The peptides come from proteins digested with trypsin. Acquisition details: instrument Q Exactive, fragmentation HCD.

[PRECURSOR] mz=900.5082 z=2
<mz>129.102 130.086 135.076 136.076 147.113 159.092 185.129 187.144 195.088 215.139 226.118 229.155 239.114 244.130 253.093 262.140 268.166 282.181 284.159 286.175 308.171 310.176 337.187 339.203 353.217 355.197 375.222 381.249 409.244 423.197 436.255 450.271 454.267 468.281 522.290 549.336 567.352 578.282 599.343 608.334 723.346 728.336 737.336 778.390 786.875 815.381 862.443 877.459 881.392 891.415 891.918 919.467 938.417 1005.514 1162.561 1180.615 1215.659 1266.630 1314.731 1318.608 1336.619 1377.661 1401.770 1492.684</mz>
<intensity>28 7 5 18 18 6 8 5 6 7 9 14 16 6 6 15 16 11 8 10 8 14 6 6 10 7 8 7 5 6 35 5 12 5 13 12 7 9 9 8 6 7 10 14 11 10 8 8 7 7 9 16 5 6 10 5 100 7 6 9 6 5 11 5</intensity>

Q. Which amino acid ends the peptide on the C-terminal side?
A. Lysine (K).

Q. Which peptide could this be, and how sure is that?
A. LATLSVPIQVSLSNTEK (confident, 99%)

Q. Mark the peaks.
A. 129.10 y1-H2O, 130.09 y1-NH3, 147.11 y1, 185.13 b2, 268.17 b3-H2O, 284.16 internal SVP, 286.18 b3, 339.20 internal PIQ, 381.25 b4-H2O, 468.28 b5-H2O, 567.35 b6-H2O, 578.28 y5, 608.33 y11(2+), 778.39 y7, 877.46 y8, 1005.51 y9, 1215.66 y11, 1314.73 y12, 1401.77 y13

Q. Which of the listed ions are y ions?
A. y1, y5, y7, y8, y9, y11, y12 and y13.